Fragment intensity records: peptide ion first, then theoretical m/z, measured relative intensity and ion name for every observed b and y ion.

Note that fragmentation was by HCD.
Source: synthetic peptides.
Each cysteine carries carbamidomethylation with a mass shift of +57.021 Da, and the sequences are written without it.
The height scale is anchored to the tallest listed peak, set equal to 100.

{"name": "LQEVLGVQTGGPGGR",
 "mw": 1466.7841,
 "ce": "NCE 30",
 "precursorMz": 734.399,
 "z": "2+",
 "peak_list": [[885.454, 100, "y10"], [998.538, 68, "y11"], [371.193, 42, "b3"], [242.150, 41, "b2"], [1226.649, 41, "y13"], [729.364, 38, "y8"], [470.261, 24, "b4"], [1097.606, 22, "y12"], [601.305, 18, "y7"], [828.432, 16, "y9"], [500.258, 14, "y6"], [386.215, 6, "y4"], [443.236, 5, "y5"], [583.345, 5, "b5"], [640.366, 4, "b6"], [499.773, 3, "y11++"], [739.435, 3, "b7"], [677.857, 2, "y14++"], [867.493, 2, "b8"], [175.119, 1, "y1"]]}

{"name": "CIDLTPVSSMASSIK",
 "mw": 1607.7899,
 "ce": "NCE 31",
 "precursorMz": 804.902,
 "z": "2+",
 "peak_list": [[1006.524, 100, "y10"], [389.149, 58, "b3"], [1107.571, 29, "y11"], [274.122, 22, "b2"], [1335.682, 19, "y13"], [502.233, 12, "b4"], [603.281, 11, "b5"], [810.403, 11, "y8"], [1220.656, 6, "y12"], [434.261, 5, "y4"], [505.298, 4, "y5"], [723.371, 4, "y7"], [147.113, 3, "y1"], [636.339, 3, "y6"], [909.471, 3, "y9"], [503.766, 2, "y10++"], [260.197, 1, "y2"], [347.229, 1, "y3"]]}

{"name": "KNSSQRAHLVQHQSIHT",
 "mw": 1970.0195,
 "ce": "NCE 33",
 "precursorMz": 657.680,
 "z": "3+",
 "peak_list": [[257.124, 100, "y2"], [921.970, 82, "y16++"], [857.958, 80, "b15++"], [511.778, 68, "b9++"], [864.948, 68, "y15++"], [801.416, 56, "b14++"], [455.236, 50, "b8++"], [625.342, 46, "b11++"], [693.871, 46, "b12++"], [561.312, 38, "b10++"], [757.900, 29, "b13++"], [457.241, 19, "y4"], [120.066, 18, "y1"], [722.358, 17, "y6"]]}

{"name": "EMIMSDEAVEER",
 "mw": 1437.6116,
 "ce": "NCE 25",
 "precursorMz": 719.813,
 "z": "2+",
 "peak_list": [[934.411, 100, "y8"], [1065.452, 78, "y9"], [261.090, 62, "b2"], [374.174, 30, "b3"], [847.379, 27, "y7"], [1178.536, 22, "y10"], [433.204, 20, "y3"], [603.310, 18, "y5"], [732.352, 17, "y6"], [532.273, 14, "y4"], [304.162, 12, "y2"], [589.772, 8, "y10++"], [175.119, 7, "y1"], [533.229, 3, "y9++"]]}

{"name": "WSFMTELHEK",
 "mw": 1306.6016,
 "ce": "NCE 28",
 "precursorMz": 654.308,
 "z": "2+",
 "peak_list": [[1034.498, 100, "y8"], [1121.530, 80, "y9"], [756.389, 68, "y6"], [887.429, 65, "y7"], [274.119, 37, "b2"], [517.752, 28, "y8++"], [413.214, 26, "y3"], [655.341, 18, "y5"], [526.298, 15, "y4"], [561.268, 15, "y9++"], [421.187, 13, "b3"], [276.155, 10, "y2"], [147.113, 9, "y1"], [444.218, 3, "y7++"], [1032.461, 3, "b8"], [1161.503, 3, "b9"]]}

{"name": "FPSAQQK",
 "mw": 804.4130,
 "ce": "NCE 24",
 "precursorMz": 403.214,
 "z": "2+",
 "peak_list": [[329.680, 100, "y6++"], [561.299, 36, "y5"], [658.352, 27, "y6"], [245.128, 8, "b2"], [474.267, 5, "y4"], [147.113, 2, "y1"], [275.171, 2, "y2"]]}